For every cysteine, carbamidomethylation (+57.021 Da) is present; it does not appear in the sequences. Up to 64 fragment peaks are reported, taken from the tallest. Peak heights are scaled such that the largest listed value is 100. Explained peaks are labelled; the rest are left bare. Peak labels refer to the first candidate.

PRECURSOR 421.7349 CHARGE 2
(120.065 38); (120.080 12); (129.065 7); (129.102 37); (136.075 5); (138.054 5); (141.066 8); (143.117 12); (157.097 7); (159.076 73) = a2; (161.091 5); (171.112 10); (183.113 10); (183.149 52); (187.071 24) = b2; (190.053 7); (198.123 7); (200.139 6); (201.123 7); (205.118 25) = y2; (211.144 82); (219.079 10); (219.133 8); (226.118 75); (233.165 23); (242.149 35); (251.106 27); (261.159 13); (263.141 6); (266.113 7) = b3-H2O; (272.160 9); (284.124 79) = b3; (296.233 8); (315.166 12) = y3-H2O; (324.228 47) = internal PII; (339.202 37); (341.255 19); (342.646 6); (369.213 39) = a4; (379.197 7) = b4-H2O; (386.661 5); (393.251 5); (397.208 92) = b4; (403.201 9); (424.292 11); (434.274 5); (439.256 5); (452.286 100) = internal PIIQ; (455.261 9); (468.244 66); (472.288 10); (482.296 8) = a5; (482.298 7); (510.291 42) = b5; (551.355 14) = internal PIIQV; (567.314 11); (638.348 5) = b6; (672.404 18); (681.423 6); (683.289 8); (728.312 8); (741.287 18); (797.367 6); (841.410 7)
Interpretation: DAPIIQVS, 95%
Calculated mass: 841.4545 Da
Backbone bonds with an ion: 5 of 7
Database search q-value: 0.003
Protein: Elongation factor Tu (tuf, A0A0V8RY98)
Location: 168-175
Organism: Schaalia odontolytica
Termini: one end was not made by the enzyme

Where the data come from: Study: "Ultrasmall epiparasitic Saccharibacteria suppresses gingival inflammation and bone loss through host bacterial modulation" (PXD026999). Organism of origin: Schaalia odontolytica. Cells grown 24 h in BHI; SDS boiling, freeze-thaw and washes to purify cell walls; mutanolysin release of cell wall proteins; FASP trypsin digestion; C18 cleanup; nanoLC-MS/MS on Orbitrap Fusion. Experimental condition: material: cell wall; medium: brain heart infusion (BHI) broth; time: 24 h growth; extract: mutanolysin-released cell wall proteins. Digestion: trypsin. Which instrument? Orbitrap Fusion.